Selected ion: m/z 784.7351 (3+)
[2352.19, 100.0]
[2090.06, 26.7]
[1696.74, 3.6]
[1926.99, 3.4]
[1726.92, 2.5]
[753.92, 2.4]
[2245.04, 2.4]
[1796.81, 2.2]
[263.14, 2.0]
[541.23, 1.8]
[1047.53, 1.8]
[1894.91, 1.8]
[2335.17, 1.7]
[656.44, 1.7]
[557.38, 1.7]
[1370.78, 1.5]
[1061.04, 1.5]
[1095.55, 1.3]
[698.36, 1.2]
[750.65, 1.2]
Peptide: YVYDSAFHPDTGEK(hib)VVLIGR
Confidence in the match: speculative, 35%
Runners-up: something else - fair, 65%
Labelled peaks: 557.38 (y5), 656.44 (y6), 753.92 (y13^2), 1926.99 (y17), 2090.06 (y18), 263.14 (b2), 541.23 (b4), 1696.74 (b14), 1894.91 (b16), 1061.04 (b18^2), 2352.19 (precursor)

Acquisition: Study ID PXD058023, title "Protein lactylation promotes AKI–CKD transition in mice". The sample was prepared from Mus musculus. The sample: material: kidney. Cleavage enzyme: trypsin. Acquisition was done on timsTOF Pro. Note that fragments of known charge are reported as if singly charged.